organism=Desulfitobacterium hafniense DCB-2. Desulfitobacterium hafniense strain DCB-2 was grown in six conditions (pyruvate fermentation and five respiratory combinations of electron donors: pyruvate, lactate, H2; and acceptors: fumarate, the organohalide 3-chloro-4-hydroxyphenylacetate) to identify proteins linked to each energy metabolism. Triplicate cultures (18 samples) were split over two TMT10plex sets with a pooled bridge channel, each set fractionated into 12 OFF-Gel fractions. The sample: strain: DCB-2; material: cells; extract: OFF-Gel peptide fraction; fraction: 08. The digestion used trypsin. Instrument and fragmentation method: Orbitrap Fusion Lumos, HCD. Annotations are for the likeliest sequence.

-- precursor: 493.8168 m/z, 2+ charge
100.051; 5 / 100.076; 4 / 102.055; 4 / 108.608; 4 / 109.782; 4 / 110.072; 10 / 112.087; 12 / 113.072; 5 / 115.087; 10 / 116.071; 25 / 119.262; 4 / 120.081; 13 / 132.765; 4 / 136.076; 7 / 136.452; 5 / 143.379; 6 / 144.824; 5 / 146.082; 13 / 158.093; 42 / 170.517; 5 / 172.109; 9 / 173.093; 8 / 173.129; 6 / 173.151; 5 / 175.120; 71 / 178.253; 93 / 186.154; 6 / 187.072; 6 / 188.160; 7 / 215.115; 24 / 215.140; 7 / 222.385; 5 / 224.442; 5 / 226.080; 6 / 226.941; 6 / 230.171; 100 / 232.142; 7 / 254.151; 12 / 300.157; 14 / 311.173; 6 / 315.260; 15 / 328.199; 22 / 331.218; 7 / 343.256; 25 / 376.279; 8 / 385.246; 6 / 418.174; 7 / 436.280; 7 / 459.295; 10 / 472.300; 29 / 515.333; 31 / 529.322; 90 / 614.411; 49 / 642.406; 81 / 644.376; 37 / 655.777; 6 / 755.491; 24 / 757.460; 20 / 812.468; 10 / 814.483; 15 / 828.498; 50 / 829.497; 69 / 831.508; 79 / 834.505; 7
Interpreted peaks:
  175.120 y1 +R
  232.142 y2 +G
  515.333 y5 +GIL
  644.376 y6 +E
  343.256 b1 +(+229.16)-I
  472.300 b2 +E
  529.322 b3 +G
  642.406 b4 +I
  755.491 b5 +L
  158.093 y1-NH3
  215.115 y2-NH3
  328.199 y3-NH3
  315.260 a1
  614.411 a4
  300.157 EGI internal
  102.055 immonium E
  112.087 immonium R-NH3
  230.171 whole tag
Hits:
  (+229.16)-IEGILGR: 95%
Monoisotopic mass: 985.6123 Da
Explained intensity: 52%
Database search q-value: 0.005
Neutral mass: 985.619 Da
Residues whose order the peaks leave open: none